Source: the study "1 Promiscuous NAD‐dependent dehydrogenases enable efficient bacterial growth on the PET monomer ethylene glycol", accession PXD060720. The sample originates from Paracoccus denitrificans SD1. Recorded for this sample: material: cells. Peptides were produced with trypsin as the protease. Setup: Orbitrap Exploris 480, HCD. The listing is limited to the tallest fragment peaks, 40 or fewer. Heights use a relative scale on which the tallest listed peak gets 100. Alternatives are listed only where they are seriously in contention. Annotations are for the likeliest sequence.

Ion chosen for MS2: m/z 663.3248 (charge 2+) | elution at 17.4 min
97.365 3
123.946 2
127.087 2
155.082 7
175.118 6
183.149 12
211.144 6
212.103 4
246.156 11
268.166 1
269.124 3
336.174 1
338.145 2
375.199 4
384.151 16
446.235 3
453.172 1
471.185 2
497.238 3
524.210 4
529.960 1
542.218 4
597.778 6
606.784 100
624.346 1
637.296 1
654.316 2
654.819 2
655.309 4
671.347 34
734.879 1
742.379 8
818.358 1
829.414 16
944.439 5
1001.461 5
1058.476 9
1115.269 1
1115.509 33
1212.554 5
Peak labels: {"175.118": "y1", "246.156": "y2", "375.199": "y3", "446.235": "y4", "671.347": "y6", "742.379": "y7", "829.414": "y8", "944.439": "y9", "1001.461": "y10", "1058.476": "y11", "1115.509": "y12", "1212.554": "y13", "606.784": "y13^2", "211.144": "b2", "268.166": "b3", "497.238": "b6", "655.309": "b8", "597.778": "y13-18^2", "637.296": "b8-18", "183.149": "a2", "654.316": "precursor-18^2", "654.819": "precursor-17^2", "127.087": "internal-PG-28", "155.082": "internal-PG", "212.103": "internal-PGG", "269.124": "internal-PGGG", "384.151": "internal-PGGGD", "471.185": "internal-PGGGDS"}
Peptide candidates:
1. LPGGGDSAPQAEAR - 0.99
Mods: none
Elemental formula: C54H88N18O21
Explained intensity: 93%
Bond coverage: 12 of 13
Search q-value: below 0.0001
Protein: Translocation and assembly module TamB C-terminal domain-containing protein (Pden_2678, A1B5H1)
Location: 119-132
Protein's organism: Paracoccus denitrificans
Measured neutral mass: 1324.635 Da
Order not fixed by the main ion series: P9-Q10